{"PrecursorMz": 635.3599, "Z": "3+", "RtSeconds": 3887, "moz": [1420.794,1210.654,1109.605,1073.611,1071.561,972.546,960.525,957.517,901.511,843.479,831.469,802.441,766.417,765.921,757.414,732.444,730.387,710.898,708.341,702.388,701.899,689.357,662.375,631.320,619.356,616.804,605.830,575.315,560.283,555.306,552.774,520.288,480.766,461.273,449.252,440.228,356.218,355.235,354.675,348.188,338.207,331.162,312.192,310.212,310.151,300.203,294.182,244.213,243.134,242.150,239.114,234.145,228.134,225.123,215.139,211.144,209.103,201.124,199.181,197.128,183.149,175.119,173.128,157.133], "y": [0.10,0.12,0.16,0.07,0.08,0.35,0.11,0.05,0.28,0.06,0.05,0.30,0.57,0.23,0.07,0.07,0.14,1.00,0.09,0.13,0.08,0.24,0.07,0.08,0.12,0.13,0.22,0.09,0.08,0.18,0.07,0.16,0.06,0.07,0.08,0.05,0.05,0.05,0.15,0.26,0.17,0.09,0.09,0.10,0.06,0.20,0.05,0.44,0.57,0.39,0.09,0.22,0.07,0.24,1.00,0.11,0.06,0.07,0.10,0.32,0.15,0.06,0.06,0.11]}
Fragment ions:
y2 +SK 234.15
y3 +N 348.19
y4 +I 461.27
y5 +N 575.32
y6 +N 689.36
y7 +I 802.44
y8 +V 901.51
y9 +A 972.55
y10 +H 1109.61
y10^2+ 555.31
y11 +T 1210.65
y11^2+ 605.83
y12^2+ +L 662.38
y13 +P 1420.79
y13^2+ 710.90
y15^2+ +IQ 831.47
b2 +EL 243.13
b3 +I 356.22
y3-NH3 331.16
y13-H2O^2+ 701.90
y13-NH3^2+ 702.39
y14-H2O^2+ 765.92
y14-NH3^2+ 766.42
b2-H2O 225.12
b3-H2O 338.21
a2 215.14
int. PL-CO 183.15
int. HA 209.10
int. PL 211.14
int. IN 228.13
int. TH 239.11
int. IQ 242.15
int. PLT-H2O 294.18
int. THA 310.15
int. PLT 312.19
int. LIQ 355.24
int. PLTH 449.25
int. PLTHA 520.29
int. PLTHAV 619.36
Top candidate: ELIQPLTHAVINNINSK
Chance of being right: 99%
Mods: none | Chemical formula: C84H142N24O26 | Monoisotopic mass: 1903.0527 Da | Explained intensity: 75% | Bonds covered: 14 of 16 | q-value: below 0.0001 | Protein: Coatomer subunit beta (EHI_027720, A0A8U0WPC9) | Location: 123-139 | Taxon: Entamoeba histolytica | Neutral mass: 1903.058 Da | Order not shown by the fragments: E1-L2, S16-K17

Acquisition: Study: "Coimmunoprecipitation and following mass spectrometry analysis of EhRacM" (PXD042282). organism=Entamoeba histolytica HM-1:IMSS. Experimental condition: strain: HM-1:IMSS; material: trophozoites; genotype: HA-EhRacM overexpression; treatment: DSP crosslinking; medium: BIS medium; extract: anti-HA co-immunoprecipitation eluate. Digestion enzyme: trypsin. The measurements were made on Orbitrap Fusion Lumos.